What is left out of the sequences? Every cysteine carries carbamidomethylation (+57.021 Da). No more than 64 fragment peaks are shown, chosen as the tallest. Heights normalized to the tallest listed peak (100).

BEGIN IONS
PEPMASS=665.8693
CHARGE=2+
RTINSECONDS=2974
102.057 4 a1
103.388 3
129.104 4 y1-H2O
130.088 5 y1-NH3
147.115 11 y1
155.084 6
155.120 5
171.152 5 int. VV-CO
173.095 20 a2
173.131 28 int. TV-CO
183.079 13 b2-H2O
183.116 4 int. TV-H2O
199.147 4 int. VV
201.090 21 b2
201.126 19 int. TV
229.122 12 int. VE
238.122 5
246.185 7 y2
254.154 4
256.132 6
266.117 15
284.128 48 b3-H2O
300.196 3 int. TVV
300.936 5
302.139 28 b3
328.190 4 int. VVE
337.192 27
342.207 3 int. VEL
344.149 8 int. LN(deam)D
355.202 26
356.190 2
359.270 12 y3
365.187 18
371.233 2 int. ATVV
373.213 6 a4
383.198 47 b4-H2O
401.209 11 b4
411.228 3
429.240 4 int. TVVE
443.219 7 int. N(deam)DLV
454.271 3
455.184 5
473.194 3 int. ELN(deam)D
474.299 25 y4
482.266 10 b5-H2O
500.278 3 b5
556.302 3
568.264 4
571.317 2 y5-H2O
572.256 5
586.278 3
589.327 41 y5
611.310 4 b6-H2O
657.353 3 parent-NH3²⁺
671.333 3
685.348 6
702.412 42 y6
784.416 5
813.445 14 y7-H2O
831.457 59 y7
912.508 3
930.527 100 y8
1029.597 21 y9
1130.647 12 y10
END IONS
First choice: EATVVELN(deam)DLVK
Certainty: 0.99
Mods: deamidation on N8
Intensity explained: 80%
Backbone bonds with an ion: 10 of 11
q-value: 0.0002
Protein's organism: Brochothrix thermosphacta
Precursor neutral mass: 1329.724 Da

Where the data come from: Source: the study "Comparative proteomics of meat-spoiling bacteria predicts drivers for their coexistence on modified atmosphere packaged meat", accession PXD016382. Conditions of this sample: material: bacterial cells; medium: meat simulation medium; time: exponential growth phase. enzyme=trypsin. MS/MS on Q Exactive HF-X, fragmentation by HCD.